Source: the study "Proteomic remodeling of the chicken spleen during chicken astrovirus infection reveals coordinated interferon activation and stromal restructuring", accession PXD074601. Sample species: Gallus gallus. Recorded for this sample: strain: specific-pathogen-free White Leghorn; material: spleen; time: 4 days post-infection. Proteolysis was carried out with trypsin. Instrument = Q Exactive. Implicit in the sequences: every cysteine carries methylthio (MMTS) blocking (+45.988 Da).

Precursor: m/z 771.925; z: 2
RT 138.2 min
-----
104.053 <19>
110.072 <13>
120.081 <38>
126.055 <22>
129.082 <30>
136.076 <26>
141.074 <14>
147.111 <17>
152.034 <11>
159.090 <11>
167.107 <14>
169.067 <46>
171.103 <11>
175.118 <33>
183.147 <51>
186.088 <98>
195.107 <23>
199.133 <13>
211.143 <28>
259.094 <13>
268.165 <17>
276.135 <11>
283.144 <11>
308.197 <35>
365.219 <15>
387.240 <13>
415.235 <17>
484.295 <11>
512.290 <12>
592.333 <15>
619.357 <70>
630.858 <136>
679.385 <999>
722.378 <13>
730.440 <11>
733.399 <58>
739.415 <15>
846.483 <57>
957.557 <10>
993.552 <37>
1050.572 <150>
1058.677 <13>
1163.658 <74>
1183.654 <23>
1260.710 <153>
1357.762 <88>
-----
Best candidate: GQPPLGFLNPALYR (99%)
Calculated mass: 1541.8354 Da; Cleavages seen: 9 of 13; Protein: Tripeptidyl-peptidase 1 (TPP1, A0A8V0XEP8); Protein positions: 504-517; Species: Gallus gallus; Measured neutral mass: 1541.835 Da; Residues whose order the peaks leave open: G1-Q2, P10-Y13
Annotated peaks: 120.081 imm(F), 136.076 imm(Y), 175.118 y1, 186.088 b2, 211.143 int PL, 268.165 int PLG, 308.197 int PPL, 365.219 int PPLG, 415.235 y7-17^2, 512.290 int PPLGF, 619.357 y5, 630.858 y11^2, 679.385 y12^2, 733.399 y6, 846.483 y7, 993.552 y8, 1050.572 y9, 1163.658 y10, 1260.710 y11, 1357.762 y12